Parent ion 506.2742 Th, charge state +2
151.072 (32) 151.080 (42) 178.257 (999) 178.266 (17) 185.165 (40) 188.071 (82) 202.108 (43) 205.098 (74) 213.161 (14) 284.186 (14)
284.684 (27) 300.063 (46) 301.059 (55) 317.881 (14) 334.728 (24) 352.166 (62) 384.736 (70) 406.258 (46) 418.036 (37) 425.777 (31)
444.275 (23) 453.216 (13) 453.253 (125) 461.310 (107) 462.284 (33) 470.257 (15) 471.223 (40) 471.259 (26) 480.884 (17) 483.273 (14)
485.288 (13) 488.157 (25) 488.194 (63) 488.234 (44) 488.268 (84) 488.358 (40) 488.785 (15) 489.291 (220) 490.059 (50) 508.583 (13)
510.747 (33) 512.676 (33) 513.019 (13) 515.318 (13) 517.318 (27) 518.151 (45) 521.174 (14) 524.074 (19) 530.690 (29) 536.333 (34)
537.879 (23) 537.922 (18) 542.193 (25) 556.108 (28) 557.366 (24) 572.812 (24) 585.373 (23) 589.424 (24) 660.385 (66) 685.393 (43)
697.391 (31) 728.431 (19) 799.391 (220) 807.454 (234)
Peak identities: 205.098: y_1 +W; 352.166: y_2 +F; 799.391: y_6; 213.161: b_2 +VL; 660.385: b_6; 807.454: b_7 +F; 185.165: a_2
Best candidate: VLGRSFFW (prob. 85%); else other (prob. 15%)
Monoisotopic mass: 1010.5338 Da
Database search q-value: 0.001
Protein match: Transmembrane and coiled-coil domain-containing protein 3 (TMCO3, Q6UWJ1)
Observed mass: 1010.534 Da

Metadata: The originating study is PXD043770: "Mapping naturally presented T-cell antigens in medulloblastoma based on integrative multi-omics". This one is from Homo sapiens. Experimental condition: material: brain tumor tissue; clinical group: medulloblastoma; extract: HLA class I immunoprecipitation (W6/32). There was no protease digestion in this experiment. Mass spectrometer: Orbitrap Fusion Lumos. Fragmentation method: CID.